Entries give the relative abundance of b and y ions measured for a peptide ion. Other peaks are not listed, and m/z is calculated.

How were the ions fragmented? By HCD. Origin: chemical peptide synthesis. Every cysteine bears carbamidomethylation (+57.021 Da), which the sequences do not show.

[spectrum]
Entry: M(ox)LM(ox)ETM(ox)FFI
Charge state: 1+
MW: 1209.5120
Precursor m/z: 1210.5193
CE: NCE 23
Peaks
(408.1621,10%) "b3+"
(537.2047,15%) "b4+"
(573.2741,4%) "y4+"
(638.2524,25%) "b5+"
(674.3218,10%) "y5+"
(785.2878,41%) "b6+"
(803.3644,9%) "y6+"
(932.3562,91%) "b7+"
(950.3998,16%) "y7+"
(1079.4247,100%) "b8+"

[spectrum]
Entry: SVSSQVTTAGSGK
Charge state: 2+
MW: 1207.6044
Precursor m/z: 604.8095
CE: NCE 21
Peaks
(147.1128,2%) "y1+"
(187.1077,60%) "b2+"
(204.1343,6%) "y2+"
(274.1397,16%) "b3+"
(291.1663,4%) "y3+"
(348.1878,12%) "y4+"
(361.1718,3%) "b4+"
(419.2249,8%) "y5+"
(424.7273,9%) "y9++"
(468.2433,2%) "y10++"
(489.2303,13%) "b5+"
(511.7593,56%) "y11++"
(520.2725,16%) "y6+"
(588.2988,14%) "b6+"
(621.3203,56%) "y7+"
(689.3464,4%) "b7+"
(720.3887,44%) "y8+"
(848.4472,18%) "y9+"
(935.4792,21%) "y10+"
(1005.4847,6%) "b11+"
(1022.5113,100%) "y11+"

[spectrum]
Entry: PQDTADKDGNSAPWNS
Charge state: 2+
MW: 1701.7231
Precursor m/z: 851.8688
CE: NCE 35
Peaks
(220.0928,22%) "y2+"
(226.1186,100%) "b2+"
(341.1456,82%) "b3+"
(406.1721,23%) "y3+"
(436.1932,3%) "b8++"
(442.1932,28%) "b4+"
(503.2249,86%) "y4+"
(513.2303,26%) "b5+"
(521.7255,2%) "b10++"
(565.2415,5%) "b11++"
(574.2620,12%) "y5+"
(600.7600,3%) "b12++"
(628.2573,56%) "b6+"
(649.2864,3%) "b13++"
(661.2940,1%) "y6+"
(739.3131,3%) "y14++"
(742.3260,6%) "b14++"
(756.3522,15%) "b7+"
(799.3475,4%) "b15++"
(871.3792,14%) "b8+"
(928.4007,5%) "b9+"
(947.3854,2%) "y9+"
(1042.4436,11%) "b10+"
(1075.4803,3%) "y10+"
(1129.4756,8%) "b11+"
(1190.5072,2%) "y11+"
(1200.5127,23%) "b12+"

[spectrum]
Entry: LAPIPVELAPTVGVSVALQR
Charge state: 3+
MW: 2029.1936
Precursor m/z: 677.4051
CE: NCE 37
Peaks
(175.1190,29%) "y1+"
(185.1284,19%) "b2+"
(282.1812,30%) "b3+"
(303.1775,11%) "y2+"
(416.2616,24%) "y3+"
(487.2987,61%) "y4+"
(586.3671,34%) "y5+"
(673.3992,100%) "y6+"
(720.4291,33%) "b7+"
(772.4676,20%) "y7+"
(829.4890,89%) "y8+"
(904.5502,7%) "b9+"
(928.5574,22%) "y9+"
(1029.6051,10%) "y10+"
(1126.6578,44%) "y11+"
(1197.6949,6%) "y12+"

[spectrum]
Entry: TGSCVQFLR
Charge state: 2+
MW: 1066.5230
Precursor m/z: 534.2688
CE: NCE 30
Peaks
(159.0764,42%) "b2+"
(175.1190,26%) "y1+"
(246.1084,13%) "b3+"
(288.2030,14%) "y2+"
(406.1391,6%) "b4+"
(411.7182,16%) "y6++"
(435.2714,40%) "y3+"
(455.2342,11%) "y7++"
(505.2075,3%) "b5+"
(563.3300,100%) "y4+"
(662.3984,75%) "y5+"
(822.4291,55%) "y6+"
(909.4611,51%) "y7+"
(966.4825,23%) "y8+"

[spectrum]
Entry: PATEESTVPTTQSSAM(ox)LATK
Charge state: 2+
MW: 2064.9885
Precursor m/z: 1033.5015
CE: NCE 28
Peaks
(147.1128,1%) "y1+"
(169.0972,3%) "b2+"
(248.1605,3%) "y2+"
(270.1448,5%) "b3+"
(319.1976,3%) "y3+"
(399.1874,12%) "b4+"
(432.2816,2%) "y4+"
(528.2300,21%) "b5+"
(579.3171,2%) "y5+"
(615.2620,9%) "b6+"
(626.3161,1%) "y12++"
(650.3542,2%) "y6+"
(716.3098,11%) "b7+"
(737.3862,2%) "y7+"
(815.3781,15%) "b8+"
(824.4182,5%) "y8+"
(912.4309,1%) "b9+"
(952.4768,2%) "y9+"
(1053.5245,3%) "y10+"
(1154.5721,2%) "y11+"
(1251.6249,100%) "y12+"
(1350.6934,9%) "y13+"
(1451.7410,5%) "y14+"
(1538.7731,6%) "y15+"
(1667.8157,2%) "y16+"

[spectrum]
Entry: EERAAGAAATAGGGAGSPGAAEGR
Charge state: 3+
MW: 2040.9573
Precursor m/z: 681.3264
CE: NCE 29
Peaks
(175.1190,1%) "y1+"
(232.1404,10%) "y2+"
(259.0925,1%) "b2+"
(329.1694,30%) "y7++"
(343.1668,2%) "b7++"
(361.1830,4%) "y3+"
(372.6854,5%) "y8++"
(378.6854,9%) "b8++"
(414.2039,10%) "b9++"
(415.1936,4%) "b3+"
(432.2201,8%) "y4+"
(436.7147,1%) "y10++"
(464.7278,17%) "b10++"
(465.2254,8%) "y11++"
(486.2307,4%) "b4+"
(493.7361,3%) "y12++"
(500.2463,4%) "b11++"
(503.2572,4%) "y5+"
(522.2469,5%) "y13++"
(528.7571,12%) "b12++"
(557.2678,15%) "b5+"
(557.7654,7%) "y14++"
(560.2787,10%) "y6+"
(585.7785,18%) "b14++"
(608.2892,1%) "y15++"
(614.2892,4%) "b6+"
(621.2971,4%) "b15++"
(643.8078,1%) "y16++"
(649.8078,4%) "b16++"
(657.3315,100%) "y7+"
(685.3264,14%) "b7+"
(693.3239,2%) "b17++"
(744.3635,20%) "y8+"
(756.3635,18%) "b8+"
(801.3849,80%) "y9+"
(827.4006,26%) "b9+"
(872.4221,15%) "y10+"
(892.4434,1%) "y22++"
(928.4483,17%) "b10+"
(929.4435,25%) "y11+"
(986.4650,20%) "y12+"
(999.4854,15%) "b11+"
(1043.4865,42%) "y13+"
(1056.5068,11%) "b12+"
(1113.5283,6%) "b13+"
(1114.5236,11%) "y14+"
(1170.5498,5%) "b14+"
(1215.5713,2%) "y15+"
(1241.5869,2%) "b15+"
(1298.6084,2%) "b16+"
(1357.6455,1%) "y17+"
(1385.6404,7%) "b17+"

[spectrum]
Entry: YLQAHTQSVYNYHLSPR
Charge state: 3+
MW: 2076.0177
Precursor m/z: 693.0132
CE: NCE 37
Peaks
(175.1190,22%) "y1+"
(272.1717,29%) "y2+"
(277.1547,26%) "b2+"
(305.1770,38%) "y5++"
(359.2037,65%) "y3+"
(386.7086,8%) "y6++"
(405.2133,19%) "b3+"
(421.7114,1%) "b7++"
(443.7301,5%) "y7++"
(465.2274,4%) "b8++"
(472.2878,100%) "y4+"
(476.2504,7%) "b4+"
(514.7616,1%) "b9++"
(525.2618,10%) "y8++"
(574.7960,2%) "y9++"
(596.2933,2%) "b10++"
(609.3467,76%) "y5+"
(613.3093,11%) "b5+"
(618.3120,4%) "y10++"
(653.3148,6%) "b11++"
(714.3569,9%) "b6+"
(732.8651,4%) "y12++"
(772.4100,32%) "y6+"
(801.3946,6%) "y13++"
(836.9131,2%) "y14++"
(842.4155,7%) "b7+"
(886.4530,37%) "y7+"
(900.9424,1%) "y15++"
(929.4476,11%) "b8+"
(1028.5160,9%) "b9+"
(1049.5164,38%) "y8+"
(1148.5847,10%) "y9+"
(1191.5793,3%) "b10+"
(1235.6167,20%) "y10+"
(1305.6222,4%) "b11+"
(1363.6753,13%) "y11+"
(1464.7230,12%) "y12+"
(1468.6855,2%) "b12+"

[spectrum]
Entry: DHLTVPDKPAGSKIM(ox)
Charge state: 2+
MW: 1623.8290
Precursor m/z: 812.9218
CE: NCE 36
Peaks
(166.0532,5%) "y1+"
(253.0931,100%) "b2+"
(279.1373,7%) "y2+"
(366.1772,45%) "b3+"
(407.2323,3%) "y3+"
(467.2249,23%) "b4+"
(494.2643,3%) "y4+"
(530.2788,5%) "y10++"
(551.2858,4%) "y5+"
(566.2933,9%) "b5+"
(579.8130,1%) "y11++"
(622.3229,1%) "y6+"
(663.3461,1%) "b6+"
(673.8568,1%) "b13++"
(686.8788,1%) "y13++"
(719.3756,16%) "y7+"
(730.3988,2%) "b14++"
(755.4083,1%) "y14++"
(778.3730,1%) "b7+"
(847.4706,8%) "y8+"
(906.4680,1%) "b8+"
(962.4976,1%) "y9+"
(1059.5503,21%) "y10+"
(1158.6188,3%) "y11+"
(1259.6664,4%) "y12+"
(1372.7505,1%) "y13+"

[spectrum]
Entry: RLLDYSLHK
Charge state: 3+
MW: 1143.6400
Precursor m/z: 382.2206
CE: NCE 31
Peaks
(142.5895,1%) "y2++"
(147.1128,5%) "y1+"
(199.1315,1%) "y3++"
(242.6475,3%) "y4++"
(270.1924,40%) "b2+"
(284.1717,30%) "y2+"
(324.1792,5%) "y5++"
(381.6927,1%) "y6++"
(383.2765,31%) "b3+"
(397.2558,11%) "y3+"
(431.2451,2%) "b7++"
(484.2878,32%) "y4+"
(498.3035,100%) "b4+"
(499.7745,1%) "b8++"
(647.3511,7%) "y5+"
(661.3668,6%) "b5+"
(748.3988,3%) "b6+"
(762.3781,4%) "y6+"
(861.4828,1%) "b7+"
(875.4622,1%) "y7+"

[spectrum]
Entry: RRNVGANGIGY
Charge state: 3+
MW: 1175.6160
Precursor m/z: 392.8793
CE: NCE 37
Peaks
(157.1084,2%) "b2++"
(182.0812,100%) "y1+"
(214.1299,4%) "b3++"
(239.1026,42%) "y2+"
(263.6641,2%) "b4++"
(292.1748,6%) "b5++"
(313.2095,2%) "b2+"
(327.6934,11%) "b6++"
(384.7148,67%) "b7++"
(413.2256,90%) "b8++"
(427.2524,2%) "b3+"
(469.7676,5%) "b9++"
(498.2783,3%) "b10++"
(583.3423,3%) "b5+"
(654.3794,5%) "b6+"
(768.4224,3%) "b7+"
(825.4438,14%) "b8+"

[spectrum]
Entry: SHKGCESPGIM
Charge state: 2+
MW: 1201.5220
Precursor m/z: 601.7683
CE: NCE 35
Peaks
(150.0583,69%) "y1+"
(225.0982,92%) "b2+"
(263.1424,29%) "y2+"
(320.1638,4%) "y3+"
(353.1932,16%) "b3+"
(393.6636,12%) "b7++"
(410.2146,12%) "b4+"
(417.2166,42%) "y4+"
(442.1900,12%) "b8++"
(470.7007,60%) "b9++"
(504.2487,12%) "y5+"
(527.2427,7%) "b10++"
(570.2453,9%) "b5+"
(699.2879,31%) "b6+"
(786.3199,57%) "b7+"
(940.3942,100%) "b9+"
(978.4383,6%) "y9+"
(1053.4781,12%) "b10+"

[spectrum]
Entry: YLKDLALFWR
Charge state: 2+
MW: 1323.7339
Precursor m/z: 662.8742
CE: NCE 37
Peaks
(175.1190,22%) "y1+"
(277.1547,5%) "b2+"
(361.1983,9%) "y2+"
(405.2496,1%) "b3+"
(508.2667,16%) "y3+"
(520.2766,8%) "b4+"
(524.8005,13%) "y8++"
(581.3426,1%) "y9++"
(621.3508,24%) "y4+"
(633.3607,2%) "b5+"
(692.3879,47%) "y5+"
(805.4719,66%) "y6+"
(920.4988,100%) "y7+"
(1048.5939,55%) "y8+"
(1161.6779,6%) "y9+"